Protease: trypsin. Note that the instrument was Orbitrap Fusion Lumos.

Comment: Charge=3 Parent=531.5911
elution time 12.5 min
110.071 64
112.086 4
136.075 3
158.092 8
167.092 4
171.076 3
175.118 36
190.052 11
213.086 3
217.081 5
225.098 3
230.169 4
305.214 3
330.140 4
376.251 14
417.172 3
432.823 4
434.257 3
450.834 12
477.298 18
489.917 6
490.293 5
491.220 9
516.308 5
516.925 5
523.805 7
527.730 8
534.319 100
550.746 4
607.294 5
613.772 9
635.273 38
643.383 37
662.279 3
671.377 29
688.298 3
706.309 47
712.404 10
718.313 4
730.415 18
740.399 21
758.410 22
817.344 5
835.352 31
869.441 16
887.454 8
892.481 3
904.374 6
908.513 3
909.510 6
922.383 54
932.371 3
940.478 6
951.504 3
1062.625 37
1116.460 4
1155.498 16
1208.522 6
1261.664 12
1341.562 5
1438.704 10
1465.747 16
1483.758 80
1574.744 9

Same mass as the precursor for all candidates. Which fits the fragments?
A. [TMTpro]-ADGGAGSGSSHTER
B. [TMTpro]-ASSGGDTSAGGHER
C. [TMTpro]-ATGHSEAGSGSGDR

[TMTpro]-ATGHSEAGSGSGDR, candidate C.

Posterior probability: 99%
Identified fragments: 110.071: imm H, 112.086: imm R-17, 158.092: y1-17, 175.118: y1, 217.081: SE internal, 225.098: HS internal, 305.214: cleaved tag, 330.140: y3-17, 376.251: b1, 417.172: y4-17, 477.298: b2, 491.220: y5, 516.308: b3-18, 534.319: b3, 635.273: y7, 643.383: a4, 671.377: b4, 688.298: y8-18, 706.309: y8, 730.415: a5, 740.399: b5-18, 758.410: b5, 817.344: y9-18, 835.352: y9, 869.441: b6-18, 887.454: b6, 904.374: y10-18, 922.383: y10, 940.478: b7-18, 1116.460: y12